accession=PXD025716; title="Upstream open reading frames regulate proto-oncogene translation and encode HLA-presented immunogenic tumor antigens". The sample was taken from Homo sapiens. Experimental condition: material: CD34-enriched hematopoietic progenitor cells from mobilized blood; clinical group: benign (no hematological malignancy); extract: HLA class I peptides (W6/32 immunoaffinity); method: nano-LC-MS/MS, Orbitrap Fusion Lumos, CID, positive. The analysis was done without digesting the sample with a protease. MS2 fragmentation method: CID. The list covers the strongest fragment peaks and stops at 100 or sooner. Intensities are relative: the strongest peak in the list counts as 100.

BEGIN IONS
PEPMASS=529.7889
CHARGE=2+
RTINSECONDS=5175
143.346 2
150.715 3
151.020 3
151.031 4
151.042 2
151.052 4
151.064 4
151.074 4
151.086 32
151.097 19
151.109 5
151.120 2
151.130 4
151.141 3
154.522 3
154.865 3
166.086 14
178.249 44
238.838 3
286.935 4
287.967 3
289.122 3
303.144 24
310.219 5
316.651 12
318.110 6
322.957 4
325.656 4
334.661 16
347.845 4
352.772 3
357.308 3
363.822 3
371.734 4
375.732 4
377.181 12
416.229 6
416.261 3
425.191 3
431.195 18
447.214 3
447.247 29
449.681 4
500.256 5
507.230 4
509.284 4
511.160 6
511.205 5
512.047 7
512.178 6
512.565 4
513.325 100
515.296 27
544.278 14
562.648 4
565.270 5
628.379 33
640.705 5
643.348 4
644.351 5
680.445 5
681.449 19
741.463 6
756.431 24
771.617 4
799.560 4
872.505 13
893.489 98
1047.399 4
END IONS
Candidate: GEMIIVLHF (confidence 99%)
Modifications: none
Formula: C50H79N11O12S
Theoretical neutral mass: 1057.5630 Da
Intensity explained: 42%
Backbone bonds with an ion: 7 of 8
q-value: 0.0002
Labelled peaks: y1 = 166.086, y2 = 303.144, b3 = 318.110, y3 = 416.229, b4 = 431.195, b8++ = 447.247, y4 = 515.296, b5 = 544.278, y5 = 628.379, b6 = 643.348, y6 = 741.463, b7 = 756.431, y7 = 872.505, b8 = 893.489